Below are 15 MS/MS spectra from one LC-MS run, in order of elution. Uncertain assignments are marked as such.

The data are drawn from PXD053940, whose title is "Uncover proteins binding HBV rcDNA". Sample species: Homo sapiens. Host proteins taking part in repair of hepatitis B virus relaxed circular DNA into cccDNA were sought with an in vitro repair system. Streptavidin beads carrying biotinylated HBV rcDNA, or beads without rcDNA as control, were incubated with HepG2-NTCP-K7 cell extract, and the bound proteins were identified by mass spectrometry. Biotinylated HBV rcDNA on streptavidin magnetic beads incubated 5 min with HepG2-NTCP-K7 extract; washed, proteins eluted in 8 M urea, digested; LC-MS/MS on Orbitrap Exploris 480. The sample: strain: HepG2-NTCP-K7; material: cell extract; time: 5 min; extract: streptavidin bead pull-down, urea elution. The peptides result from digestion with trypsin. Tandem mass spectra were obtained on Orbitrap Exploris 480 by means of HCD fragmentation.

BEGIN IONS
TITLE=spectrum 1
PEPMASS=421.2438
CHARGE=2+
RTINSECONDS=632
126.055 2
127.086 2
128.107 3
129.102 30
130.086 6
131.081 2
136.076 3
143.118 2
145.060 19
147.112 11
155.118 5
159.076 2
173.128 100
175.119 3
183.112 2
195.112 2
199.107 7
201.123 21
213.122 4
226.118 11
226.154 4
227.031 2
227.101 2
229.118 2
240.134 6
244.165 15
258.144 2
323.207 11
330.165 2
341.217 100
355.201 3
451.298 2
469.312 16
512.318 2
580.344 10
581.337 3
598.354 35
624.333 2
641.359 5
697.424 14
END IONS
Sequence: [+43.0058]-TVEKPPK (90%)
Monoisotopic mass: 840.4705 Da
Mass error: +3.0 ppm
Assigned peaks: y1-H2O (129.10); y1-NH3 (130.09); b1 (145.06); y1 (147.11); int PP (195.11); int VE-CO (201.12); b2-H2O (226.12); y2-H2O (226.15); int VE (229.12); int EK-H2O (240.13); y2 (244.17); int EK (258.14); y3-H2O (323.21); y3 (341.22); y4-H2O (451.30); y4 (469.31); y5-H2O (580.34); y5 (598.35); y6 (697.42)

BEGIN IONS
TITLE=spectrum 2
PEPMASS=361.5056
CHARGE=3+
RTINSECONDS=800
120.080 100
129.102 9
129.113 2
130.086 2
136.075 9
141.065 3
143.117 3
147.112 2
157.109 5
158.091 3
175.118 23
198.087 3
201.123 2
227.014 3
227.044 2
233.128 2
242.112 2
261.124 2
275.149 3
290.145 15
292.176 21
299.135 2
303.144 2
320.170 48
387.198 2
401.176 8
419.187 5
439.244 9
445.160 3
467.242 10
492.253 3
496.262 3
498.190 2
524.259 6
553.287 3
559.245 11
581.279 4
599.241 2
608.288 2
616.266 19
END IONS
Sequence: RYFGGT[-18.0106]EDR (90%)
Monoisotopic mass: 1081.4941 Da
Mass error: +0.8 ppm
Assigned peaks: imm(F) (120.08); a1 (129.11); imm(Y) (136.08); int GT[-18.0106] (141.07); y1-H2O (157.11); y1-NH3 (158.09); y1 (175.12); int GGT[-18.0106] (198.09); y2 (290.15); a2 (292.18); b2-NH3 (303.14); b2 (320.17); y3-H2O (401.18); y3 (419.19); a3 (439.24); b3 (467.24); a4 (496.26); b4 (524.26); a5 (553.29); y5 (559.25); b5 (581.28); y6-NH3 (599.24); y6 (616.27)

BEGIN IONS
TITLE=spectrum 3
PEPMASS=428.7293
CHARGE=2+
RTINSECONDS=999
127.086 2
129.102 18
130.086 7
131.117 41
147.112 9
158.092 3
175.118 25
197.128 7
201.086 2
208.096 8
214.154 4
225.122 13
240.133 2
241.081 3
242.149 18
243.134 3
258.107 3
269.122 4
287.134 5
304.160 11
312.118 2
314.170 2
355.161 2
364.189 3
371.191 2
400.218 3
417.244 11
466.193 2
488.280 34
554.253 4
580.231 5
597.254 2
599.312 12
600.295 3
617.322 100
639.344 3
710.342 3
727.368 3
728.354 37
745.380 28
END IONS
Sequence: none found

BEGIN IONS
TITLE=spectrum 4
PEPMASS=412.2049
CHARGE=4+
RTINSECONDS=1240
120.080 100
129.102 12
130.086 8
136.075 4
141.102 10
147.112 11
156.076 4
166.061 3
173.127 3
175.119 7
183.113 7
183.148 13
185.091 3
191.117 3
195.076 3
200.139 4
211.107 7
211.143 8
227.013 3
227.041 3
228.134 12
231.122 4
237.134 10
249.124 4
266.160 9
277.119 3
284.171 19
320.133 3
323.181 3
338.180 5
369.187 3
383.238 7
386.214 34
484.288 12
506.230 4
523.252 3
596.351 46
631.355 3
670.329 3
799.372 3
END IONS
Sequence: [+57.0215]-KHEAFETDFTVHK (40%); else KH[+57.0215]EAFETDFTVHK (25%); else K[+57.0215]HEAFETDFTVHK (5%)
The site of the modification is ambiguous.
Assigned peaks (first sequence): imm(F) (120.08); y1-H2O (129.10); y1-NH3 (130.09); y1 (147.11); int VH (237.13); int FT (249.12); y2-H2O (266.16); int FE (277.12); y2 (284.17); b2 (323.18); int TVH (338.18); y3 (383.24); y4 (484.29); b4-NH3 (506.23); y5 (631.36); b5 (670.33); b6 (799.37)

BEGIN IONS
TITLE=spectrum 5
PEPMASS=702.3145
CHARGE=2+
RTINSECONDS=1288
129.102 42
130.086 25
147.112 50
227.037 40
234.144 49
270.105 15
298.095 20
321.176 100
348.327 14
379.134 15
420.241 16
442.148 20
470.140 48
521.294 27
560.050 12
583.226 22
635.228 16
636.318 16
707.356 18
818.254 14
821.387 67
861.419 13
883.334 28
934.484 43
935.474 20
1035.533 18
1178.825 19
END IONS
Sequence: [+43.0058]-EC[+57.0215]HLNADTVSSK (90%)
Monoisotopic mass: 1402.6147 Da
Mass error: -0.2 ppm
Assigned peaks: y1-H2O (129.10); y1-NH3 (130.09); y1 (147.11); y2 (234.14); int C[+57.0215]H (298.10); y3 (321.18); y4 (420.24); a3 (442.15); b3 (470.14); y5 (521.29); b4 (583.23); y6 (636.32); y7 (707.36); y8 (821.39); b7 (883.33); y9 (934.48)

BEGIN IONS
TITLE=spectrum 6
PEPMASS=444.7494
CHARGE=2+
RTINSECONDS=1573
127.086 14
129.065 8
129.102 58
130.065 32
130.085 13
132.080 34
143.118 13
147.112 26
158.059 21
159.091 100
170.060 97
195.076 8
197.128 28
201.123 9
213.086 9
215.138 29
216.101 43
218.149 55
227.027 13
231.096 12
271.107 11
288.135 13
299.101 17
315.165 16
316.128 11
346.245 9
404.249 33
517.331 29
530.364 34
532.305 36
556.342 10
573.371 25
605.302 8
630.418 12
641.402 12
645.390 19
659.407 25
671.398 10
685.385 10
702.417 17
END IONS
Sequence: WEALK[+43.0058]AK (25%)
Assigned peaks: y1-H2O (129.10); y1-NH3 (130.09); y1 (147.11); imm(W) (159.09); y2-NH3 (201.12); y2 (218.15); a2 (288.14); b2 (316.13); y5-NH3 (556.34); y5 (573.37); y6-NH3 (685.39); y6 (702.42)

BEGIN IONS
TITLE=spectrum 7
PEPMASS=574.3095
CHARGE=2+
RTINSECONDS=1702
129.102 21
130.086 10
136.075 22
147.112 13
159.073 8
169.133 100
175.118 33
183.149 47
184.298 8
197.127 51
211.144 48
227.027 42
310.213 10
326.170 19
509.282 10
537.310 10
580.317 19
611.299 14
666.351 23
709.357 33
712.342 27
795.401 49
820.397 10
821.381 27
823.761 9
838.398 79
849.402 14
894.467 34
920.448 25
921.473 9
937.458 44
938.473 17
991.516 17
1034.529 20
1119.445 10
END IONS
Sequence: LPVEEAYK[+43.0058]R (90%)
Monoisotopic mass: 1146.6033 Da
Mass error: +1.0 ppm
Assigned peaks: imm(Y) (136.08); int PV-CO (169.13); y1 (175.12); a2 (183.15); int PV (197.13); b2 (211.14); b3 (310.21); int PVE (326.17); y3 (509.28); y4 (580.32); y5 (709.36); y6-H2O (820.40); y6-NH3 (821.38); y6 (838.40); y7-NH3 (920.45); y7 (937.46); y8 (1034.53)

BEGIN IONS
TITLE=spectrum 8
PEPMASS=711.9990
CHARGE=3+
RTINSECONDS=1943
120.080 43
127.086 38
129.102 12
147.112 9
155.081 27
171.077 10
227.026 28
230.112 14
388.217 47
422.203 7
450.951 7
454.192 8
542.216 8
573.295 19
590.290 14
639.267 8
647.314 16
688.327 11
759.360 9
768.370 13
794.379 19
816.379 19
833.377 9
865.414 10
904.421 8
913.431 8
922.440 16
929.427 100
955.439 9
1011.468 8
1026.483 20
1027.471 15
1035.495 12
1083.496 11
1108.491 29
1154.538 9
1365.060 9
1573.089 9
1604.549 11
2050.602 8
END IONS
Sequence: GEP[+15.9949]GPPGPAGFAGPP[+15.9949]GADGQP[+15.9949]GAK (55%); else GEPGPP[+15.9949]GPAGFAGPP[+15.9949]GADGQP[+15.9949]GAK (10%)
The site of the modification is ambiguous.
Assigned peaks (first sequence): imm(F) (120.08); int GP-CO (127.09); y1-H2O (129.10); y1 (147.11); int GP (155.08); int P[+15.9949]G (171.08); y4 (388.22); int P[+15.9949]GPPG (422.20); b5 (454.19); int P[+15.9949]GADGQ (542.22); y6 (573.30); y7 (688.33); y8 (759.36); y9 (816.38); b10 (833.38); y10 (929.43); y11 (1026.48); y12 (1083.50); b13 (1108.49); y13 (1154.54)

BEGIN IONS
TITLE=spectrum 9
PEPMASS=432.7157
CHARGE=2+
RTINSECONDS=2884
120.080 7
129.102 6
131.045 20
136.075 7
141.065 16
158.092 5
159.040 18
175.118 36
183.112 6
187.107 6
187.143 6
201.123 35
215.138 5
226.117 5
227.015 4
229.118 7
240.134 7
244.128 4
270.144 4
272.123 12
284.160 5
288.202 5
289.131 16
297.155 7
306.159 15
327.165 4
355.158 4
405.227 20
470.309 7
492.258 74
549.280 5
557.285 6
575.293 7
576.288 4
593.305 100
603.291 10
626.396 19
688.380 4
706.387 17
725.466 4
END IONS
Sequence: [+43.0058]-DLTSVMR (90%)
Monoisotopic mass: 863.4171 Da
Mass error: -0.3 ppm
Assigned peaks: a1 (131.05); y1-NH3 (158.09); b1 (159.04); y1 (175.12); int SV (187.11); int LT-CO (187.14); int LT (215.14); a2 (244.13); b2 (272.12); y2-NH3 (289.13); y5 2+ (297.16); y2 (306.16); b3-H2O (355.16); y3 (405.23); y4 (492.26); y5-H2O (575.29); y5 (593.31); y6-H2O (688.38); y6 (706.39)

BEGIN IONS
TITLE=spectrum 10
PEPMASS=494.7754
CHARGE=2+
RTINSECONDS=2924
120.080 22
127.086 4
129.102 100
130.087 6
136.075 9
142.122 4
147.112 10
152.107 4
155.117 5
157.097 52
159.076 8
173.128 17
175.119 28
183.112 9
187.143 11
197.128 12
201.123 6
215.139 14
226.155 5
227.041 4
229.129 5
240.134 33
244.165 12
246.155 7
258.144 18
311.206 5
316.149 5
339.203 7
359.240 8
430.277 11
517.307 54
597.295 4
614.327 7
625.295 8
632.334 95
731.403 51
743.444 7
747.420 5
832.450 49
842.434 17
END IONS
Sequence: [+43.0058]-LTVDSAIAR (90%)
Monoisotopic mass: 987.5349 Da
Mass error: +1.4 ppm
Assigned peaks: a1 (129.10); b1 (157.10); int SA (159.08); int TV-CO (173.13); y1 (175.12); int TV-H2O (183.11); int TV (201.12); y2-NH3 (229.13); b2-H2O (240.13); y2 (246.16); b2 (258.14); int TVD (316.15); b3-H2O (339.20); y3 (359.24); y4 (430.28); y5 (517.31); y6-H2O (614.33); y6 (632.33); y7 (731.40); y8 (832.45)

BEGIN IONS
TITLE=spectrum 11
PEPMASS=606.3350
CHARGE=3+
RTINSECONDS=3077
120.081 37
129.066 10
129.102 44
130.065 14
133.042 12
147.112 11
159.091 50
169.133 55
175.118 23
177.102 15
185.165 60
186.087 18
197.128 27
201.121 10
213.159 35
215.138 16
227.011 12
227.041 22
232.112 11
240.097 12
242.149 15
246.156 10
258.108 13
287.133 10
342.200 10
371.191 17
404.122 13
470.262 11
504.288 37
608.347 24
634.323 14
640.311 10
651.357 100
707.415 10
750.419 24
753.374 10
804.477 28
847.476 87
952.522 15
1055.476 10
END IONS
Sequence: VLEQLTGQTPVFSK[+43.0058]AR (90%)
Monoisotopic mass: 1815.9843 Da
Mass error: -0.6 ppm
Assigned peaks: imm(F) (120.08); int PV-CO (169.13); y1 (175.12); a2 (185.17); int GQ (186.09); int PV (197.13); b2 (213.16); int LT (215.14); int EQ-H2O (240.10); int QL (242.15); y2 (246.16); int EQ (258.11); int TGQ (287.13); b3 (342.20); int LEQ (371.19); b4 (470.26); y4 (504.29); y5-NH3 (634.32); y5 (651.36); y6 (750.42); y7 (847.48)

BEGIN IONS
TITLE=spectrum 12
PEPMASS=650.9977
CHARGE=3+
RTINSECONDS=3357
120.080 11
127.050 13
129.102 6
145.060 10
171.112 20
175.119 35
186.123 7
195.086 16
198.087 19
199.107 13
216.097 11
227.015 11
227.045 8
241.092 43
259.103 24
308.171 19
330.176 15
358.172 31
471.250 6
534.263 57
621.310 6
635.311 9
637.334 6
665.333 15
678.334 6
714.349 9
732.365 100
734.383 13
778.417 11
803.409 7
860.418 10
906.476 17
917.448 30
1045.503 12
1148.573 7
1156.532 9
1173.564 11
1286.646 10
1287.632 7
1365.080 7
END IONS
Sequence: [+43.0058]-TNVLGHLQQGGAPTPFDR (90%)
Monoisotopic mass: 1949.9708 Da
Mass error: +0.3 ppm
Assigned peaks: imm(F) (120.08); b1 (145.06); int LG (171.11); y1 (175.12); int GH (195.09); int PT (199.11); b2-H2O (241.09); b2 (259.10); int LGH (308.17); a3 (330.18); b3 (358.17); b4 (471.25); y4 (534.26); y5 (635.31); b6 (665.33); y6-H2O (714.35); y6 (732.37); b7 (778.42); y7 (803.41); y8 (860.42); b8 (906.48); y9 (917.45); y10 (1045.50); b11 (1148.57); y11-NH3 (1156.53); y11 (1173.56); y12 (1286.65)

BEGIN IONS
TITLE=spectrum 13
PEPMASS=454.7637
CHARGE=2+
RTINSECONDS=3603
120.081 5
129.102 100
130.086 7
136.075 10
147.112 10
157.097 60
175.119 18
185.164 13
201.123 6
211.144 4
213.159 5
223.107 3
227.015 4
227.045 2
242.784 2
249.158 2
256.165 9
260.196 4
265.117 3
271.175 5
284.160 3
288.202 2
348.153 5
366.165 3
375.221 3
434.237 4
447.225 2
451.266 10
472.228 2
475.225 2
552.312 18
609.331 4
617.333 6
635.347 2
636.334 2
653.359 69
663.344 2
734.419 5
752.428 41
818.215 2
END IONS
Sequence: [+43.0058]-IVTTYIR (85%)
Monoisotopic mass: 907.5127 Da
Mass error: +0.1 ppm
Assigned peaks: a1 (129.10); imm(Y) (136.08); b1 (157.10); y1 (175.12); int VT (201.12); b2 (256.17); int TY (265.12); y2-NH3 (271.18); y2 (288.20); int TTY-H2O (348.15); int TTY (366.17); y3-NH3 (434.24); y3 (451.27); y4 (552.31); y5-H2O (635.35); y5-NH3 (636.33); y5 (653.36); y6 (752.43)

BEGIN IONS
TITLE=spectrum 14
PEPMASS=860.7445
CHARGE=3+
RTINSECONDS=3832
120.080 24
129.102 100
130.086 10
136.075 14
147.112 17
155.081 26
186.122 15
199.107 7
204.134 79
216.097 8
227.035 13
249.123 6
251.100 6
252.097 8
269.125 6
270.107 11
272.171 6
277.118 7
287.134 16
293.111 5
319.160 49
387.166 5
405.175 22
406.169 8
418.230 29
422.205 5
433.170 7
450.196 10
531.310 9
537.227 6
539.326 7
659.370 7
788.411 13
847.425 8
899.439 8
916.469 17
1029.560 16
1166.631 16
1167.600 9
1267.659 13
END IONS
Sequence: [+43.0058]-KDYSQYEENITHLQEQIVDGK (85%)
Monoisotopic mass: 2579.2140 Da
Mass error: -0.9 ppm
Assigned peaks: y1-H2O (129.10); y1-NH3 (130.09); imm(Y) (136.08); y1 (147.11); y2-H2O (186.12); y2 (204.13); int SQ (216.10); int YS (251.10); b2-H2O (269.13); b2-NH3 (270.11); b2 (287.13); int YE (293.11); y3 (319.16); b6-NH3 2+ (406.17); y4 (418.23); a3 (422.21); b3-NH3 (433.17); b3 (450.20); y5 (531.31); b4 (537.23); y6 (659.37); y7 (788.41); y8-NH3 (899.44); y8 (916.47); y9 (1029.56); y11 (1267.66)

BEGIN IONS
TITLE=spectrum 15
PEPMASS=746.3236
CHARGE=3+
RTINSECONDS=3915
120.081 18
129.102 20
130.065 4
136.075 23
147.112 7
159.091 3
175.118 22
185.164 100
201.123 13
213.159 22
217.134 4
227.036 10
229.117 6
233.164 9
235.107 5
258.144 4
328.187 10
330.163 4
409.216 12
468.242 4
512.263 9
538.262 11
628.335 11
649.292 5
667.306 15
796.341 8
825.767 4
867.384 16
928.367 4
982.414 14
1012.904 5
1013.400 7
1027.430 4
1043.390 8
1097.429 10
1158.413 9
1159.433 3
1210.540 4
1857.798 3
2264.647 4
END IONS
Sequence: VIDFDENTALDDAEEESFR plus a sodium ion in place of a proton (+21.982 Da), site not determined (90%)
Assigned peaks: imm(F) (120.08); y1 (175.12); a2 (185.16); int ID-CO (201.12); b2 (213.16); int ID (229.12); int SF (235.11); b3 (328.19); y3 (409.22); y4 (538.26); y5-H2O (649.29); y5 (667.31); y6 (796.34); y7 (867.38); y8 (982.41); y17 2+ (1012.90); y17 2+ isotope (1013.40); b9 (1027.43); y9 (1097.43); y10 (1210.54)